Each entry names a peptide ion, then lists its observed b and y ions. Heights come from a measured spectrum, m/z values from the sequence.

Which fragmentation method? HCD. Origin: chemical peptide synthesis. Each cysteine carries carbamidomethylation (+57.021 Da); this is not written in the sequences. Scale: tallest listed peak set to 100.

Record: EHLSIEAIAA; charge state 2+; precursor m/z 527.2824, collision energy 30
780.389 -- 100 (b7)
161.092 -- 44 (y2)
893.473 -- 29 (b8)
709.352 -- 18 (b6)
390.698 -- 14 (b7^2)
380.193 -- 7 (b3)
447.240 -- 6 (b8^2)
580.309 -- 5 (b5)
267.109 -- 4 (b2)
355.179 -- 3 (b6^2)
467.225 -- 3 (b4)
482.759 -- 2 (b9^2)
964.510 -- 2 (b9)

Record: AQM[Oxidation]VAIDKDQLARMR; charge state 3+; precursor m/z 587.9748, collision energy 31
658.859 -- 100 (y11^2)
781.911 -- 92 (y13^2)
708.393 -- 84 (y12^2)
200.103 -- 48 (b2)
509.285 -- 36 (y8^2)
623.340 -- 34 (y10^2)
387.724 -- 22 (y6^2)
347.138 -- 21 (b3)
566.798 -- 20 (y9^2)
175.119 -- 11 (y1)
774.440 -- 8 (y6)
446.207 -- 4 (b4)
445.237 -- 2 (y7^2)
517.244 -- 2 (b5)
630.328 -- 2 (b6)
306.159 -- 1 (y2)
988.477 -- 1 (b9)

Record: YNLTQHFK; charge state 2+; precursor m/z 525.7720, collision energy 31
773.430 -- 100 (y6)
278.114 -- 94 (b2)
660.346 -- 80 (y5)
887.473 -- 52 (y7)
431.240 -- 28 (y3)
294.181 -- 21 (y2)
444.240 -- 21 (y7^2)
559.299 -- 15 (y4)
147.113 -- 13 (y1)
387.219 -- 10 (y6^2)
391.198 -- 10 (b3)
757.363 -- 7 (b6)
904.431 -- 4 (b7)
492.245 -- 2 (b4)